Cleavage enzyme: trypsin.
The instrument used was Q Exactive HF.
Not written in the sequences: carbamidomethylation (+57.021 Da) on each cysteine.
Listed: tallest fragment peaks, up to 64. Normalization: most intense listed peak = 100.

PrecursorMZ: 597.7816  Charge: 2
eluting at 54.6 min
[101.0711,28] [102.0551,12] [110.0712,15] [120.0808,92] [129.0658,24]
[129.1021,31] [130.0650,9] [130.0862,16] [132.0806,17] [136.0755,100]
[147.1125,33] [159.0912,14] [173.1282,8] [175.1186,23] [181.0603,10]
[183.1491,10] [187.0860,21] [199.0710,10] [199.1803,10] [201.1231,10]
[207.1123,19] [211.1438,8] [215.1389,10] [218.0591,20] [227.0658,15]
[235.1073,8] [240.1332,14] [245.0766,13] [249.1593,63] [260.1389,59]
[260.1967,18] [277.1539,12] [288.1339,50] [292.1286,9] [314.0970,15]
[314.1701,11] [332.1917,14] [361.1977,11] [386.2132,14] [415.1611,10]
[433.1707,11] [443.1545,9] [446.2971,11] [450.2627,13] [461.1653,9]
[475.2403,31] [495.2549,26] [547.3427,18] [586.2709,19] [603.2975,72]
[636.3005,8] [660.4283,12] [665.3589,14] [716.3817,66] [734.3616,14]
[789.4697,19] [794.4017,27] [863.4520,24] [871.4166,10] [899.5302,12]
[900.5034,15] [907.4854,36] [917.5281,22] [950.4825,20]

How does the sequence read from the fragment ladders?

The precursor is at m/z 597.7816, its charge is 2+, and its neutral mass is 1193.549 Da.

The y-ion series, read from the C-terminus, with a start of 19.018 (water plus a proton):
y1 175.1186: +156.1008 = R
y2 361.1977: +186.0791 = W
y3 475.2403: +114.0426 = N
y4 603.2975: +128.0572 = Q
y5 716.3817: +113.0842 = L/I
y6 863.4520: +147.0703 = F
y7 950.4825: +87.0305 = S
Between the last y ion and the whole peptide (MH+): 244.07 = possibly D + E, or M(+15.99) + P

From these steps alone: (244.07 Da)SFLQNWR. Each L may be isoleucine.

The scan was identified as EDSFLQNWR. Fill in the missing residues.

ED accounts for the 244.07 gap (calc. 244.070).
Total: 1193.547 Da calculated, 1193.549 Da from the precursor.

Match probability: 99%
Annotated peaks: 101.0711 is immonium Q; 102.0551 is a1; 120.0808 is immonium F; 159.0912 is immonium W; 175.1186 is y1; 227.0658 is b2-H2O; 245.0766 is b2; 314.0970 is b3-H2O; 361.1977 is y2; 461.1653 is b4-H2O; 475.2403 is y3; 586.2709 is y4-NH3; 603.2975 is y4; 716.3817 is y5; 863.4520 is y6; 950.4825 is y7